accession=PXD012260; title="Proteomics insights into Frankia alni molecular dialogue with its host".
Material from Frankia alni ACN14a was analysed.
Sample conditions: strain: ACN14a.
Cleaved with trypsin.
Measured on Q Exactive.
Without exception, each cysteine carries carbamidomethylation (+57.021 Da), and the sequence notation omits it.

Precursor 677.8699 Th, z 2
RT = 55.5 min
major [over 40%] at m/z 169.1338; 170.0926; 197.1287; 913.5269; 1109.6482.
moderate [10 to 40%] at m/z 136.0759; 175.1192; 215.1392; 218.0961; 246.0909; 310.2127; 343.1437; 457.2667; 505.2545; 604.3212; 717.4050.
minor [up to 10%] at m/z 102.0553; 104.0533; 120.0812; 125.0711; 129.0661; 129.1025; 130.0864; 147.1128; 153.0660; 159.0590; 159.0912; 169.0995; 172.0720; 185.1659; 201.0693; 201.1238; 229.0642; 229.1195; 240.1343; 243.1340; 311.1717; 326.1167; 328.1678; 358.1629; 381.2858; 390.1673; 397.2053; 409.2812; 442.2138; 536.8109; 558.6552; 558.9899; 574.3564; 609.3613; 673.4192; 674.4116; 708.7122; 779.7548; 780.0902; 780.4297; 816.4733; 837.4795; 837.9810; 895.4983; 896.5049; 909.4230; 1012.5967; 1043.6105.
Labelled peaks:
104.0533: imm(M)
159.0912: imm(W)
169.1338: internal PV-CO
175.1192: y1
197.1287: internal PV
218.0961: a2
229.0642: b2-NH3
246.0909: b2
310.2127: internal PVL
326.1167: b3-NH3
328.1678: internal MPV
343.1437: b3
409.2812: internal VPVL
442.2138: b4
457.2667: y8 2+
505.2545: y4
604.3212: y5
717.4050: y6
816.4733: y7
896.5049: y8-NH3
913.5269: y8
1012.5967: y9
1109.6482: y10
Top hit: NMPVPVLVGSWR [0.99]
Modified residues: none | Molecular formula: C62H99N17O15S | Theoretical neutral mass: 1353.7227 Da | Matched intensity: 71% | Cleavages seen: 8 of 11 | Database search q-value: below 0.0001 | Protein: L-threonylcarbamoyladenylate synthase (FRAAL5943, Q0RDA2) | Species: Frankia alni